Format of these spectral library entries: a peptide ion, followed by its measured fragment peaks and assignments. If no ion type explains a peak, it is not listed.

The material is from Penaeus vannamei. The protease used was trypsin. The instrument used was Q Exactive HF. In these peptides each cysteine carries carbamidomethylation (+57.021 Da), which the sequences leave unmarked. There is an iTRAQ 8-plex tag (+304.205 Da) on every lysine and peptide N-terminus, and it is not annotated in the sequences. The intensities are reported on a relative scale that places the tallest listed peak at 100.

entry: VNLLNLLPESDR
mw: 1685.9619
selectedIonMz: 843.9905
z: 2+
idx,m/z,相対強度,帰属
1,175.119,100,y1
2,183.149,36,LP-CO internal
3,211.143,32,LP internal
4,305.209,34,intact tag
5,377.177,28,y3
6,404.279,78,b1
7,518.321,48,b2
8,586.247,27,y5-NH3
9,603.272,55,y5
10,603.407,12,a3
11,631.407,32,b3
12,716.361,15,y6
13,744.491,17,b4
14,835.473,15,parent-NH3(2+)
15,858.532,27,b5
16,943.480,25,y8
17,971.620,25,b6
18,1056.568,24,y9
19,1169.648,13,y10
20,1283.693,66,y11
END
Certainty: high

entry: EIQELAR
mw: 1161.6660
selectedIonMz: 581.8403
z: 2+
idx,m/z,相対強度,帰属
1,158.092,22,y1-NH3
2,175.119,100,y1
3,229.131,18,y2-NH3
4,246.155,11,y2
5,359.239,39,y3
6,434.252,90,b1
7,488.283,11,y4
8,547.336,27,b2
9,572.835,12,parent-H2O(2+)
10,573.329,14,parent-NH3(2+)
11,616.339,30,y5
12,675.394,23,b3
13,729.425,64,y6
14,804.438,48,b4
15,917.513,18,b5
END
Certainty: high